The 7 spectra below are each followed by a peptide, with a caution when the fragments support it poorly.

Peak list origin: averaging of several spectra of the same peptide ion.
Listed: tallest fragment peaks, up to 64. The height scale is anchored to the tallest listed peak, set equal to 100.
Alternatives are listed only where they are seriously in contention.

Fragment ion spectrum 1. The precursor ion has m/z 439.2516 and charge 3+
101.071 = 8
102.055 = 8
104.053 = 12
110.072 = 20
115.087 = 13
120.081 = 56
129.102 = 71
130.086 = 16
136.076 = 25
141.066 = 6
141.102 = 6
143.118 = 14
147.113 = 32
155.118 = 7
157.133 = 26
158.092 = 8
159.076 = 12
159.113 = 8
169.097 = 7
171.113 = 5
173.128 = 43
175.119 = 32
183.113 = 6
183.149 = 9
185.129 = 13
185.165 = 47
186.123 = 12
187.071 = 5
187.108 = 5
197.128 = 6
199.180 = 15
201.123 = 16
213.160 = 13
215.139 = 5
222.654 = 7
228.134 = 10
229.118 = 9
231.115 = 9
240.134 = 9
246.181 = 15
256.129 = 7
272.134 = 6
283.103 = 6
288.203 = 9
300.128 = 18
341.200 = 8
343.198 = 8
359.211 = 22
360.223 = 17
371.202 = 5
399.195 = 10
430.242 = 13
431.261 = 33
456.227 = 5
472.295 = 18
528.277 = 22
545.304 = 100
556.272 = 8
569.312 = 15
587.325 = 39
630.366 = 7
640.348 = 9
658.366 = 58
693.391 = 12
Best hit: KMVIN(deam)ALNANVK
Confidence in the match: 0.99
Ions assigned:
101.071 = 8 n/a
102.055 = 8 n/a
104.053 = 12 immonium M
110.072 = 20 n/a
115.087 = 13 n/a
120.081 = 56 n/a
129.102 = 71 y1-18
130.086 = 16 y1-17
136.076 = 25 n/a
141.066 = 6 n/a
141.102 = 6 n/a
143.118 = 14 n/a
147.113 = 32 y1
155.118 = 7 n/a
157.133 = 26 n/a
158.092 = 8 n/a
159.076 = 12 n/a
159.113 = 8 n/a
169.097 = 7 n/a
171.113 = 5 n/a
173.128 = 43 n/a
175.119 = 32 n/a
183.113 = 6 n/a
183.149 = 9 n/a
185.129 = 13 n/a
185.165 = 47 n/a
186.123 = 12 n/a
187.071 = 5 n/a
187.108 = 5 n/a
197.128 = 6 n/a
199.180 = 15 n/a
201.123 = 16 n/a
213.160 = 13 n/a
215.139 = 5 n/a
222.654 = 7 n/a
228.134 = 10 n/a
229.118 = 9 n/a
231.115 = 9 n/a
240.134 = 9 n/a
246.181 = 15 y2
256.129 = 7 n/a
272.134 = 6 n/a
283.103 = 6 n/a
288.203 = 9 n/a
300.128 = 18 NAN internal
341.200 = 8 b3-18
343.198 = 8 y3-17
359.211 = 22 b3
360.223 = 17 y3
371.202 = 5 n/a
399.195 = 10 NANV internal
430.242 = 13 n/a
431.261 = 33 y4
456.227 = 5 n/a
472.295 = 18 b4
528.277 = 22 y5-17
545.304 = 100 y5
556.272 = 8 n/a
569.312 = 15 b5-18
587.325 = 39 b5
630.366 = 7 n/a
640.348 = 9 b6-18
658.366 = 58 prec^2
693.391 = 12 n/a

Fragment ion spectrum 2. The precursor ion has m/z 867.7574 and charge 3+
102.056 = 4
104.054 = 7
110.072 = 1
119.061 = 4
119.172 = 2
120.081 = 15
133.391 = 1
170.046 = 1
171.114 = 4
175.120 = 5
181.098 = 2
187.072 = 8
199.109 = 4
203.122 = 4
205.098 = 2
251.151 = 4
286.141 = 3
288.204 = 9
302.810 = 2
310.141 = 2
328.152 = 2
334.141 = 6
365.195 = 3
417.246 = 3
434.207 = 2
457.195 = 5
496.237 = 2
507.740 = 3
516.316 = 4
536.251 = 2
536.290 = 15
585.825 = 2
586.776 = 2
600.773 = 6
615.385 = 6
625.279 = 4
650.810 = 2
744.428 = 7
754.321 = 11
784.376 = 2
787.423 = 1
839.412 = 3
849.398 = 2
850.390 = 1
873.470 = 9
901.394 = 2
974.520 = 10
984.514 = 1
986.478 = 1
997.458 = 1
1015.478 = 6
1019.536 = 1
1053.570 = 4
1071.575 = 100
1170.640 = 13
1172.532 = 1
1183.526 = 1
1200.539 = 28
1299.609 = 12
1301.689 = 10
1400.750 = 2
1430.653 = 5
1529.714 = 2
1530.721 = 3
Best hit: LHN(deam)MEELFGEVMVPTEEVVEIR
Confidence in the match: 0.99
Ions assigned:
102.056 = 4 immonium E
104.054 = 7 immonium M
110.072 = 1 immonium H
119.061 = 4 n/a
119.172 = 2 n/a
120.081 = 15 immonium F
133.391 = 1 n/a
170.046 = 1 n/a
171.114 = 4 PT-28 internal
175.120 = 5 y1
181.098 = 2 PT-18 internal
187.072 = 8 GE internal
199.109 = 4 PT internal
203.122 = 4 n/a
205.098 = 2 FG internal
251.151 = 4 b2
286.141 = 3 GEV internal
288.204 = 9 y2
302.810 = 2 n/a
310.141 = 2 PTE-18 internal
328.152 = 2 PTE internal
334.141 = 6 FGE internal
365.195 = 3 n/a
417.246 = 3 y3
434.207 = 2 n/a
457.195 = 5 PTEE internal
496.237 = 2 n/a
507.740 = 3 n/a
516.316 = 4 y4
536.251 = 2 n/a
536.290 = 15 y9^2
585.825 = 2 y10^2
586.776 = 2 n/a
600.773 = 6 n/a
615.385 = 6 y5
625.279 = 4 n/a
650.810 = 2 n/a
744.428 = 7 y6
754.321 = 11 n/a
784.376 = 2 y20^3
787.423 = 1 n/a
839.412 = 3 n/a
849.398 = 2 n/a
850.390 = 1 n/a
873.470 = 9 y7
901.394 = 2 n/a
974.520 = 10 y8
984.514 = 1 n/a
986.478 = 1 n/a
997.458 = 1 b8-18
1015.478 = 6 n/a
1019.536 = 1 n/a
1053.570 = 4 y9-18
1071.575 = 100 y9
1170.640 = 13 y10
1172.532 = 1 n/a
1183.526 = 1 n/a
1200.539 = 28 n/a
1299.609 = 12 n/a
1301.689 = 10 y11
1400.750 = 2 y12
1430.653 = 5 n/a
1529.714 = 2 n/a
1530.721 = 3 n/a

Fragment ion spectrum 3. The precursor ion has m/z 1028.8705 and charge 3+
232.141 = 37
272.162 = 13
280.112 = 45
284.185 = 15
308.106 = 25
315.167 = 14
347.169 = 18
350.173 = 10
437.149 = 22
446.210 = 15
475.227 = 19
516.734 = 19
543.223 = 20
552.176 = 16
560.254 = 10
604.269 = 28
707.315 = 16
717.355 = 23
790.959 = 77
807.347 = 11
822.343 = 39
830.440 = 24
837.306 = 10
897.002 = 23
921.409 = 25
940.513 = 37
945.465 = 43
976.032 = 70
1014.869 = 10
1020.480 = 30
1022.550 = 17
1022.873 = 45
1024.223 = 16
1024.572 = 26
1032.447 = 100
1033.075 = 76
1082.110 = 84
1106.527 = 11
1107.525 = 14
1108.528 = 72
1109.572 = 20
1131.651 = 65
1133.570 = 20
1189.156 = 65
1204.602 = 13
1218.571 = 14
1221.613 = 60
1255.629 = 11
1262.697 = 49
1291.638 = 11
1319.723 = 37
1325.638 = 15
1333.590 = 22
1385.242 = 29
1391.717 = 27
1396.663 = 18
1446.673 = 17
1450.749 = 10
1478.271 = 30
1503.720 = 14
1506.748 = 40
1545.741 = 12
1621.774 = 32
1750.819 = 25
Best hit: KGEMN(deam)FDVVIASPDAMRVVGQLGQVLGPR
Confidence in the match: 0.90
Ions assigned:
232.141 = 37 n/a
272.162 = 13 IAS internal
280.112 = 45 n/a
284.185 = 15 n/a
308.106 = 25 n/a
315.167 = 14 b3
347.169 = 18 n/a
350.173 = 10 n/a
437.149 = 22 n/a
446.210 = 15 b4
475.227 = 19 n/a
516.734 = 19 n/a
543.223 = 20 b5-18
552.176 = 16 n/a
560.254 = 10 n/a
604.269 = 28 n/a
707.315 = 16 n/a
717.355 = 23 n/a
790.959 = 77 y15^2
807.347 = 11 n/a
822.343 = 39 n/a
830.440 = 24 n/a
837.306 = 10 n/a
897.002 = 23 y17^2
921.409 = 25 n/a
940.513 = 37 y18^2
945.465 = 43 n/a
976.032 = 70 y19^2
1014.869 = 10 n/a
1020.480 = 30 n/a
1022.550 = 17 n/a
1022.873 = 45 prec-18^3
1024.223 = 16 n/a
1024.572 = 26 n/a
1032.447 = 100 n/a
1033.075 = 76 n/a
1082.110 = 84 y21^2
1106.527 = 11 n/a
1107.525 = 14 n/a
1108.528 = 72 n/a
1109.572 = 20 n/a
1131.651 = 65 y22^2
1133.570 = 20 n/a
1189.156 = 65 y23^2
1204.602 = 13 n/a
1218.571 = 14 n/a
1221.613 = 60 n/a
1255.629 = 11 n/a
1262.697 = 49 y24^2
1291.638 = 11 n/a
1319.723 = 37 n/a
1325.638 = 15 n/a
1333.590 = 22 n/a
1385.242 = 29 n/a
1391.717 = 27 n/a
1396.663 = 18 n/a
1446.673 = 17 n/a
1450.749 = 10 n/a
1478.271 = 30 n/a
1503.720 = 14 n/a
1506.748 = 40 n/a
1545.741 = 12 n/a
1621.774 = 32 n/a
1750.819 = 25 n/a

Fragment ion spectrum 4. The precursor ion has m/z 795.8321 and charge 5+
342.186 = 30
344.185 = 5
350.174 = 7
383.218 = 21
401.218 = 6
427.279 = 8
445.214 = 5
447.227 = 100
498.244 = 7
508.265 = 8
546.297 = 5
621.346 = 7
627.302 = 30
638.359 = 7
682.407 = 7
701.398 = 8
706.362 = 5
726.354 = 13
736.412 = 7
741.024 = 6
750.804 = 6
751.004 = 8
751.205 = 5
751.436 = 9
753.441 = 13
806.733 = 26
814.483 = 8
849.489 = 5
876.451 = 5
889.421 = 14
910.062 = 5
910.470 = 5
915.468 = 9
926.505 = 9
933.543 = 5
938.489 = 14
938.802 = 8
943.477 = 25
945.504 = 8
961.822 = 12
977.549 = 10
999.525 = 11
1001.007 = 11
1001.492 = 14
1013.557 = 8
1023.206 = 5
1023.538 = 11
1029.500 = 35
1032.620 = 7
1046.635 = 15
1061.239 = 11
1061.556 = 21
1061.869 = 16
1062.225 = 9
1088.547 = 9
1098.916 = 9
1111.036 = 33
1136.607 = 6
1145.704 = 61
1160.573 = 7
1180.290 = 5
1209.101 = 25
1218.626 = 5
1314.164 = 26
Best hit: LIPLMILNALAGKPLPVYGN(deam)GQQIRDWLYVEDHAR
Confidence in the match: 0.99
Ions assigned:
342.186 = 30 PLM internal
344.185 = 5 n/a
350.174 = 7 n/a
383.218 = 21 y3
401.218 = 6 n/a
427.279 = 8 n/a
445.214 = 5 y7^2
447.227 = 100 n/a
498.244 = 7 y4
508.265 = 8 n/a
546.297 = 5 n/a
621.346 = 7 n/a
627.302 = 30 n/a
638.359 = 7 n/a
682.407 = 7 PLMILN internal
701.398 = 8 n/a
706.362 = 5 n/a
726.354 = 13 y6
736.412 = 7 n/a
741.024 = 6 y18^3
750.804 = 6 n/a
751.004 = 8 n/a
751.205 = 5 n/a
751.436 = 9 n/a
753.441 = 13 n/a
806.733 = 26 n/a
814.483 = 8 n/a
849.489 = 5 n/a
876.451 = 5 y22^3
889.421 = 14 y7
910.062 = 5 n/a
910.470 = 5 n/a
915.468 = 9 n/a
926.505 = 9 n/a
933.543 = 5 n/a
938.489 = 14 n/a
938.802 = 8 n/a
943.477 = 25 y15^2
945.504 = 8 n/a
961.822 = 12 y25^3
977.549 = 10 n/a
999.525 = 11 y26^3
1001.007 = 11 n/a
1001.492 = 14 n/a
1013.557 = 8 n/a
1023.206 = 5 y27^3
1023.538 = 11 y27^3 13C
1029.500 = 35 y17^2
1032.620 = 7 n/a
1046.635 = 15 n/a
1061.239 = 11 n/a
1061.556 = 21 n/a
1061.869 = 16 n/a
1062.225 = 9 n/a
1088.547 = 9 n/a
1098.916 = 9 y29^3
1111.036 = 33 y18^2
1136.607 = 6 y30^3
1145.704 = 61 n/a
1160.573 = 7 y19^2
1180.290 = 5 y31^3
1209.101 = 25 y20^2
1218.626 = 5 n/a
1314.164 = 26 y22^2

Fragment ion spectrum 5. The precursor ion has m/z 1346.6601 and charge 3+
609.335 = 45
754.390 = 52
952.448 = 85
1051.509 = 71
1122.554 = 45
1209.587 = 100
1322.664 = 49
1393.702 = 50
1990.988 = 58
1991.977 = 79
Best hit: LEMEGLQYSEIPMLAGGN(deam)LPLMQQALSAVNNDYSLAR
Confidence in the match: 0.60
Ions assigned:
609.335 = 45 y5
754.390 = 52 n/a
952.448 = 85 y8
1051.509 = 71 n/a
1122.554 = 45 y10
1209.587 = 100 y11
1322.664 = 49 y12
1393.702 = 50 y13
1990.988 = 58 y18
1991.977 = 79 y18 13C

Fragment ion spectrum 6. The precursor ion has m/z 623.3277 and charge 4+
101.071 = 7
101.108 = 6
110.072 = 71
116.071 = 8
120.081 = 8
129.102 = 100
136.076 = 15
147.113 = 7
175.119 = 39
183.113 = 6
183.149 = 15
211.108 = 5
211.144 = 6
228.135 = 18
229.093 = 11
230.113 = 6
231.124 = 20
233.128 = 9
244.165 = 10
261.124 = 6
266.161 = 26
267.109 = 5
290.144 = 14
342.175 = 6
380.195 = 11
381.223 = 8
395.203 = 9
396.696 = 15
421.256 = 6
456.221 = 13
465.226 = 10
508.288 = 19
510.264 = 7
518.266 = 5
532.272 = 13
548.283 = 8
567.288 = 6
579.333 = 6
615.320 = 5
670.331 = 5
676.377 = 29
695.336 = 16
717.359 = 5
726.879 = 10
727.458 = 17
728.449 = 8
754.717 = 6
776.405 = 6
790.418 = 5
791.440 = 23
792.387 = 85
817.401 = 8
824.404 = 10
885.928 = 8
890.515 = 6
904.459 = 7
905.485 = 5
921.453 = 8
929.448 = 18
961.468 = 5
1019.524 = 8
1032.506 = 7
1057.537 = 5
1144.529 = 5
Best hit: KVIGHLAHGN(deam)LEYKHPYLEDR
Confidence in the match: 0.90
Ions assigned:
101.071 = 7 n/a
101.108 = 6 a1
110.072 = 71 immonium H
116.071 = 8 n/a
120.081 = 8 n/a
129.102 = 100 n/a
136.076 = 15 immonium Y
147.113 = 7 n/a
175.119 = 39 y1
183.113 = 6 n/a
183.149 = 15 n/a
211.108 = 5 n/a
211.144 = 6 b2-17
228.135 = 18 n/a
229.093 = 11 n/a
230.113 = 6 n/a
231.124 = 20 n/a
233.128 = 9 n/a
244.165 = 10 n/a
261.124 = 6 n/a
266.161 = 26 n/a
267.109 = 5 n/a
290.144 = 14 y2
342.175 = 6 n/a
380.195 = 11 n/a
381.223 = 8 b11^3
395.203 = 9 n/a
396.696 = 15 y6^2
421.256 = 6 IGHL internal
456.221 = 13 y7-18^2
465.226 = 10 y7^2
508.288 = 19 n/a
510.264 = 7 n/a
518.266 = 5 n/a
532.272 = 13 y4
548.283 = 8 n/a
567.288 = 6 n/a
579.333 = 6 n/a
615.320 = 5 n/a
670.331 = 5 n/a
676.377 = 29 n/a
695.336 = 16 y5
717.359 = 5 n/a
726.879 = 10 n/a
727.458 = 17 n/a
728.449 = 8 n/a
754.717 = 6 n/a
776.405 = 6 n/a
790.418 = 5 n/a
791.440 = 23 n/a
792.387 = 85 y6
817.401 = 8 n/a
824.404 = 10 n/a
885.928 = 8 n/a
890.515 = 6 n/a
904.459 = 7 n/a
905.485 = 5 n/a
921.453 = 8 n/a
929.448 = 18 y7
961.468 = 5 n/a
1019.524 = 8 n/a
1032.506 = 7 n/a
1057.537 = 5 y8
1144.529 = 5 n/a

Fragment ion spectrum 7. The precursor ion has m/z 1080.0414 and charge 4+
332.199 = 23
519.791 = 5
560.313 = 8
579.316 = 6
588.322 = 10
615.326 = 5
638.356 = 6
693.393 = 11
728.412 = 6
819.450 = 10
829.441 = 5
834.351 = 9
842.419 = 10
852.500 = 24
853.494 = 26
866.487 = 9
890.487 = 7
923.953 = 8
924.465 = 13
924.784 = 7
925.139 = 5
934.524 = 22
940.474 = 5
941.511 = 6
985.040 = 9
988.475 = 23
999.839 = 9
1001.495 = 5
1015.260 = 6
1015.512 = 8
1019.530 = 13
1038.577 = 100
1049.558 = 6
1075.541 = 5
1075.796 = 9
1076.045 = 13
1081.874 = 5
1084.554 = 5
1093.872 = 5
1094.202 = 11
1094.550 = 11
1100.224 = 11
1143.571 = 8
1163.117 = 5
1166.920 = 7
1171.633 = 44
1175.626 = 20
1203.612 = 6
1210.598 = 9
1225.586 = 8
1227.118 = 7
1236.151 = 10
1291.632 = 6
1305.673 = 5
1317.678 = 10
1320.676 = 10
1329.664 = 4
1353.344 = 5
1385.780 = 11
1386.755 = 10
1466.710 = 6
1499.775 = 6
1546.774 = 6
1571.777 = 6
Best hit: LFALDKMAEGPFPEHYEPFETPLGTNPLHPNVISNPAAR
Confidence in the match: 0.99
Ions assigned:
332.199 = 23 b3
519.791 = 5 y10^2
560.313 = 8 b5
579.316 = 6 y11-18^2
588.322 = 10 y11^2
615.326 = 5 y6
638.356 = 6 n/a
693.393 = 11 y13^2
728.412 = 6 y7
819.450 = 10 b7
829.441 = 5 y16^2
834.351 = 9 n/a
842.419 = 10 b15^2
852.500 = 24 n/a
853.494 = 26 n/a
866.487 = 9 n/a
890.487 = 7 b8
923.953 = 8 b16^2
924.465 = 13 b16^2 13C
924.784 = 7 n/a
925.139 = 5 n/a
934.524 = 22 y18^2
940.474 = 5 n/a
941.511 = 6 n/a
985.040 = 9 y19^2
988.475 = 23 b17^2
999.839 = 9 y27^3
1001.495 = 5 n/a
1015.260 = 6 n/a
1015.512 = 8 n/a
1019.530 = 13 b9
1038.577 = 100 y10
1049.558 = 6 y20^2
1075.541 = 5 prec-18^4
1075.796 = 9 prec-17^4
1076.045 = 13 prec-17^4 13C
1081.874 = 5 n/a
1084.554 = 5 n/a
1093.872 = 5 b29^3
1094.202 = 11 b29^3 13C
1094.550 = 11 b29^3 13C2
1100.224 = 11 y30^3
1143.571 = 8 n/a
1163.117 = 5 y22-17^2
1166.920 = 7 y32^3
1171.633 = 44 y22^2
1175.626 = 20 y11
1203.612 = 6 n/a
1210.598 = 9 y33^3
1225.586 = 8 b21^2
1227.118 = 7 n/a
1236.151 = 10 y23^2
1291.632 = 6 y35^3
1305.673 = 5 n/a
1317.678 = 10 y24^2
1320.676 = 10 b12
1329.664 = 4 n/a
1353.344 = 5 n/a
1385.780 = 11 y13
1386.755 = 10 n/a
1466.710 = 6 b26^2
1499.775 = 6 n/a
1546.774 = 6 b14
1571.777 = 6 b28^2

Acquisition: The specimen is from Escherichia coli. The method of fragmentation was HCD.